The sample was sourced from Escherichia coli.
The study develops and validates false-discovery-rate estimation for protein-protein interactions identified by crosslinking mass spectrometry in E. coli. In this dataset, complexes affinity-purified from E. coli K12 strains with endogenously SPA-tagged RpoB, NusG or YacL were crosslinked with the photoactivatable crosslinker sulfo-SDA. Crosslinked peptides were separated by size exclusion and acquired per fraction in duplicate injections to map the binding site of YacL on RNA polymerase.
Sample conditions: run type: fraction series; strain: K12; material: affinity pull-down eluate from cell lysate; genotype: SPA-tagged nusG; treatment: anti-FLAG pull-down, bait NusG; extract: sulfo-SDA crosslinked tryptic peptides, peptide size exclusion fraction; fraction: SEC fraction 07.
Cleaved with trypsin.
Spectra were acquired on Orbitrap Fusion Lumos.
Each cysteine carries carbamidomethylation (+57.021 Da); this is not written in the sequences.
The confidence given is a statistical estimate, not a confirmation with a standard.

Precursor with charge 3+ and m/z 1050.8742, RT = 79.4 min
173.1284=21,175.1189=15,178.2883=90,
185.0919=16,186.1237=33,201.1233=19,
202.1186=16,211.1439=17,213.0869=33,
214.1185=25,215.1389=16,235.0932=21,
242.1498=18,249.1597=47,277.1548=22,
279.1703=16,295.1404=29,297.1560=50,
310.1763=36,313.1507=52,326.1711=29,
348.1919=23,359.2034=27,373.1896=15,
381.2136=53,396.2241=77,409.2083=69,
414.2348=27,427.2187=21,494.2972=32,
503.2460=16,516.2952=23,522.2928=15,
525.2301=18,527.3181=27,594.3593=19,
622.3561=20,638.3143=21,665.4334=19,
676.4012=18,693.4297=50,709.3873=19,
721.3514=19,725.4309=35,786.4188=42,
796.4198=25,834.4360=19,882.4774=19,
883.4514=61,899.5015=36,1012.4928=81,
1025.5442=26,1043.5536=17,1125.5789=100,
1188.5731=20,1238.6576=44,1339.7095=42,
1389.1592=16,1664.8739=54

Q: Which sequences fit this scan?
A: NVTVIQMLGSMPSQPDLTIIESSSQIAYK
Certainty: very strong, 99%

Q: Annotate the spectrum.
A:
310.1763  y2
381.2136  y3
494.2972  y4
622.3561  y5
709.3873  y6
796.4198  y7
883.4514  y8
1012.4928  y9
1125.5789  y10
1238.6576  y11
1339.7095  y12
1664.8739  y15
214.1185  b2
414.2348  b4
527.3181  b5
786.4188  b7
899.5015  b8
1043.5536  b10
297.1560  b3-H2O
396.2241  b4-H2O
882.4774  b8-NH3
1025.5442  b10-H2O
186.1237  a2
173.1284  int(VT-CO)
185.0919  int(PS)
201.1233  int(VT)
213.0869  int(PD)
215.1389  int(LT)
242.1498  int(IQ)
295.1404  int(PSQ-H2O)
313.1507  int(PSQ)
326.1711  int(PDL)
348.1919  int(IAY)
373.1896  int(IQM)
427.2187  int(PDLT)
525.2301  int(PSQPD)
638.3143  int(PSQPDL)